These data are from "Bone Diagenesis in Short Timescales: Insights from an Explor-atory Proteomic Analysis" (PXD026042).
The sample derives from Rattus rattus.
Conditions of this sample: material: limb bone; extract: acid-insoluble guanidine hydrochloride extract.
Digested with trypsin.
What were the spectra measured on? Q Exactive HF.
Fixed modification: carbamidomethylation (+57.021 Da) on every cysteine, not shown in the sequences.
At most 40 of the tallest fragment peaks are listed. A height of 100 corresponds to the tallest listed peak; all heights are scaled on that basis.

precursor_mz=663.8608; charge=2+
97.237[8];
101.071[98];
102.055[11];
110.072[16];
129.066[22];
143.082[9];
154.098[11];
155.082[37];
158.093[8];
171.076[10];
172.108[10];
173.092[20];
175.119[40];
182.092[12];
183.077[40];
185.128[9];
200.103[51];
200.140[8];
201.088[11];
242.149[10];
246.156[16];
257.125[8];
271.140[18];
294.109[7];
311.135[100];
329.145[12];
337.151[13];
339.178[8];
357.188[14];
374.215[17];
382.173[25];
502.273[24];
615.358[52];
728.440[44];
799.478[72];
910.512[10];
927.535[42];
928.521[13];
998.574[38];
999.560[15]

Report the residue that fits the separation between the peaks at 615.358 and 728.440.
The residue matching the gap of 113.082 is leucine or isoleucine (L/I), residue mass 113.084.

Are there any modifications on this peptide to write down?
Modifications to report: none.

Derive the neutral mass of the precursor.
Computed: 1325.707 Da. Method: (m/z − 1.00728) × 2.

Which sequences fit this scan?
EAQAQAILQQAR (99%)

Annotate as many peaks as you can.
b3-H2O 311.135 | Q immonium 101.071 | y7 799.478 | y5 615.358 | int(AQ) 200.103 | y6 728.440 | y8 927.535 | y1 175.119 | b2-H2O 183.077 | y9 998.574 | b4-H2O 382.173 | y4 502.273 | a2 173.092 | int(AQA) 271.140 | y3 374.215 | y2 246.156 | y3-NH3 357.188 | b3 329.145 | b2 201.088 | a1 102.055 | int(LQ) 242.149 | y8-NH3 910.512 | int(AQ-CO) 172.108 | int(AI) 185.128 | int(QQ) 257.125 | y1-NH3 158.093

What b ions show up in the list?
b2 and b3.